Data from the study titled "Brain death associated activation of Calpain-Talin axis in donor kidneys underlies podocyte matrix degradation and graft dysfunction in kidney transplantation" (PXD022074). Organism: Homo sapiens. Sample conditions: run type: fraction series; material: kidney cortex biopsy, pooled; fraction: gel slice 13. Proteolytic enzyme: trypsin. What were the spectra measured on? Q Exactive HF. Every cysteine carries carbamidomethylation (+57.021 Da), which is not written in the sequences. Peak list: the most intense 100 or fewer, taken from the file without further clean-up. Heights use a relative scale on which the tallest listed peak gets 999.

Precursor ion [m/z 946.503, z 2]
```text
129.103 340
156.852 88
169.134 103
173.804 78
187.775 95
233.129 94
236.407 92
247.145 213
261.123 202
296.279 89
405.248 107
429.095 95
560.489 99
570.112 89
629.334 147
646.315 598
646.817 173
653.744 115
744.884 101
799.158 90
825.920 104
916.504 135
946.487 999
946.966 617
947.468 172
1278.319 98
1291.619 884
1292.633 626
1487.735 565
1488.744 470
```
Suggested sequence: KIYPVPYDQEELKNR
Confidence: uncertain
Close rivals: none found
Peak assignments: 233.129 = int. YP-CO, 261.123 = int. YP, 405.248 = b3, 646.315 = y10++, 646.817 = y10++ iso1, 1291.619 = y10, 1292.633 = y10 iso1, 1487.735 = y12, 1488.744 = y12 iso1